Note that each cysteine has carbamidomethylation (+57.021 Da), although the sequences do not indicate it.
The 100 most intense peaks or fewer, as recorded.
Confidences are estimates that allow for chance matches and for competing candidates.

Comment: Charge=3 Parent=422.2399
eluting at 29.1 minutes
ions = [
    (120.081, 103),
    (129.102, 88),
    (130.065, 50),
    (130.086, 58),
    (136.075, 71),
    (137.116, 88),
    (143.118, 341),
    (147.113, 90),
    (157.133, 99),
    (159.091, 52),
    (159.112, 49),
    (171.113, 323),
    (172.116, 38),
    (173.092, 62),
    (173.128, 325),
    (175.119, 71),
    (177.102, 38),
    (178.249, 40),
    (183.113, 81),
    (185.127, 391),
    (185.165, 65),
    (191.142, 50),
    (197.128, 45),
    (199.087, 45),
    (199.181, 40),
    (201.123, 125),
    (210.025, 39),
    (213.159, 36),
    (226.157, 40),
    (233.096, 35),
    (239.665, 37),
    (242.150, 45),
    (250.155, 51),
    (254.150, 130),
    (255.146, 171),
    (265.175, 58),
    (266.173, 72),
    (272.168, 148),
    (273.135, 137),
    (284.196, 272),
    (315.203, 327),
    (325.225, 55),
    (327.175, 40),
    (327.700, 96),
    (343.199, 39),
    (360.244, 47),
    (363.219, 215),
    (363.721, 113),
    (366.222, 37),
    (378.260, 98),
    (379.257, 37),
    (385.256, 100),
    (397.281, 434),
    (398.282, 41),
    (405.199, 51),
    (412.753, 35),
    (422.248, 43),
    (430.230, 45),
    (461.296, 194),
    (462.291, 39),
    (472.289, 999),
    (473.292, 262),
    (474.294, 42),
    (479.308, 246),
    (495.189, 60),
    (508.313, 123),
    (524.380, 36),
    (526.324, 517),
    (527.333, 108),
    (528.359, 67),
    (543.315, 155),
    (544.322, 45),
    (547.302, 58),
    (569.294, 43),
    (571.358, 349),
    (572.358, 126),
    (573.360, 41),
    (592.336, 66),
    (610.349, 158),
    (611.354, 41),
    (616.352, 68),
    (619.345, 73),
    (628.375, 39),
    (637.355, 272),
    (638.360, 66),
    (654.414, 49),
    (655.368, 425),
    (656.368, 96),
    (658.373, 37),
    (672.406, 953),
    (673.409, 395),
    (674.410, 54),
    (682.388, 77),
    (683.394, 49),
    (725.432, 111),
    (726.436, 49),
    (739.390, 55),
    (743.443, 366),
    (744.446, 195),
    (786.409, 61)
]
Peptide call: K[Label:13C(6)15N(2)]QITMEELVR[Label:13C(6)15N(4)], 99%
Monoisotopic mass: 1263.6976 Da | Precursor error: +0.2 ppm | Matched intensity: 28% | Bond coverage: 8 of 9 | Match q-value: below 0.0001 | Precursor neutral mass: 1263.698 Da
Marked peaks:
- 185.13: y1 +R[Label:13C(6)15N(4)]
- 284.20: y2 +V
- 397.28: y3 +L
- 526.32: y4 +E
- 655.37: y5 +E
- 786.41: y6 +M
- 265.18: b2 +K[Label:13C(6)15N(2)]Q
- 378.26: b3 +I
- 479.31: b4 +T
- 610.35: b5 +M
- 739.39: b6 +E
- 508.31: y4-H2O
- 637.36: y5-H2O
- 461.30: b4-H2O
- 592.34: b5-H2O
- 343.20: int QIT
- 398.28: y3 isotope
- 611.35: b5 isotope
- 638.36: y5-H2O isotope
- 656.37: y5 isotope

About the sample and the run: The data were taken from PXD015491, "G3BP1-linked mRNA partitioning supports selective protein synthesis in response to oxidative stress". The sample was taken from Homo sapiens. Conditions of this sample: strain: PC-3; material: cells; extract: streptavidin pull-down of APEX-biotinylated proteins; silac mix: light empty-vector APEX control and heavy APEX-G3BP1. Proteins were proteolysed with trypsin. The spectra come from Orbitrap Fusion Lumos, and fragmentation was by HCD.